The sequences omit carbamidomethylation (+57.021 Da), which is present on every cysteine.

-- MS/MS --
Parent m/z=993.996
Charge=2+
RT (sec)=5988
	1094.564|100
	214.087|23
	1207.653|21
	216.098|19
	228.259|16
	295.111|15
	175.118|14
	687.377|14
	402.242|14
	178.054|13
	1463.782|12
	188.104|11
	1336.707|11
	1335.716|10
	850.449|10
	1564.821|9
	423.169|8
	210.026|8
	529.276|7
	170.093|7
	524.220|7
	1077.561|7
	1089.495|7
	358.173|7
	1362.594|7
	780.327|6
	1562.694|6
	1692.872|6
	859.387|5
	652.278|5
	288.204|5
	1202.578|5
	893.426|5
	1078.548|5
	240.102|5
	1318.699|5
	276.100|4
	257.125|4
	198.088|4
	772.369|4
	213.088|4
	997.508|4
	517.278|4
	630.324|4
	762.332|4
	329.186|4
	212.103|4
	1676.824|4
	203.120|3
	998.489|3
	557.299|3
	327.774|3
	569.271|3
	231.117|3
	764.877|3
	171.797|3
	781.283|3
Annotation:
  175.12 y1
  288.20 y2
  402.24 y3
  517.28 y4
  687.38 y6
  850.45 y7
  997.51 y8
  1094.56 y9
  1207.65 y10
  1335.72 y11
  1463.78 y12
  1564.82 y13
  1692.87 y14
  295.11 b2
  423.17 b3
  524.22 b4
  652.28 b5
  780.33 b6
  893.43 b7
  1318.70 y11-NH3
  762.33 b6-H2O
  257.13 internal QQ
  276.10 internal M(ox)Q
  358.17 internal QTQ
Call: FM(ox)QTQQLPFYGLDNLR - 99%
Molecular formula: C90H135N23O26S | Explained intensity: 57% | Backbone bonds with an ion: 13 of 15 | Observed mass: 1985.977 Da

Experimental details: The specimen is from Temnothorax nylanderi. The peptides come from proteins digested with trypsin. MS2 spectra: HCD, acquired on Q Exactive HF.